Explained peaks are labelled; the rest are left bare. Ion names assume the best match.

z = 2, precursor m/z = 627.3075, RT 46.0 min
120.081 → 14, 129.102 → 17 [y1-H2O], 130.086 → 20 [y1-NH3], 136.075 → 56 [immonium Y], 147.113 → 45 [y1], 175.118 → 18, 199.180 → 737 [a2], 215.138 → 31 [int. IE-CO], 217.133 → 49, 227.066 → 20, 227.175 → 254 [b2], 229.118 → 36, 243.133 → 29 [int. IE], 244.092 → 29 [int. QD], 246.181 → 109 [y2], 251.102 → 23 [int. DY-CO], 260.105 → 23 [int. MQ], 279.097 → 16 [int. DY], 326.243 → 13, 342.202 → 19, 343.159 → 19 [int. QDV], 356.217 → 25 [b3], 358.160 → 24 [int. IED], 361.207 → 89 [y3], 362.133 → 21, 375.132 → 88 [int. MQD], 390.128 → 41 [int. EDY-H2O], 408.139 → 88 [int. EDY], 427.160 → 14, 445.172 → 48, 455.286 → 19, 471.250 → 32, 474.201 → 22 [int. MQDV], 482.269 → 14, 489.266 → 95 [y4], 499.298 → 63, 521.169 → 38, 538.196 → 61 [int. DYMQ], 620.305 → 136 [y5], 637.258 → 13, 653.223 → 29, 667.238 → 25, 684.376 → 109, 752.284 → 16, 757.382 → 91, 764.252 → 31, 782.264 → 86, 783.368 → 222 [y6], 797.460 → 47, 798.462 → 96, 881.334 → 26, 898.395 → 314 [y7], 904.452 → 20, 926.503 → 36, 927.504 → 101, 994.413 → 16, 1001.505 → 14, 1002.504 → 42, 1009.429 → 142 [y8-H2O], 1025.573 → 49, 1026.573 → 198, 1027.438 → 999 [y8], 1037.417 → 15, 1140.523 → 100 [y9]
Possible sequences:
#1 LIEDYMQDVK, near certain
Mods: none | Theoretical neutral mass: 1252.6009 Da | Protein match: Glycine--tRNA ligase (glyQS, P67034) | Protein positions: 102-111 | Protein's organism: Staphylococcus aureus | Observed mass: 1252.600 Da
Looks chimeric with: IIVEIGQPVQR, 2+, precursor 626.37. Ions: 175.118 y1, 326.243 b3, 455.286 b4, 499.298 y4, 684.376 y6, 797.460 y7, 926.503 y8, 1025.573 y9

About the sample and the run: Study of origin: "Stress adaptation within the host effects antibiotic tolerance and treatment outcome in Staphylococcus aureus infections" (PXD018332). Sample source (organism): Staphylococcus aureus. Insoluble protein fraction digested with trypsin by microwave-assisted digestion (60°C, 30 min), dried, dissolved in 0.1% formic acid; nanoAcquity UPLC coupled to Q Exactive, HCD fragmentation. Conditions of this sample: extract: insoluble protein fraction, trypsin digest. Proteins were digested with trypsin. The spectra were recorded on Q Exactive.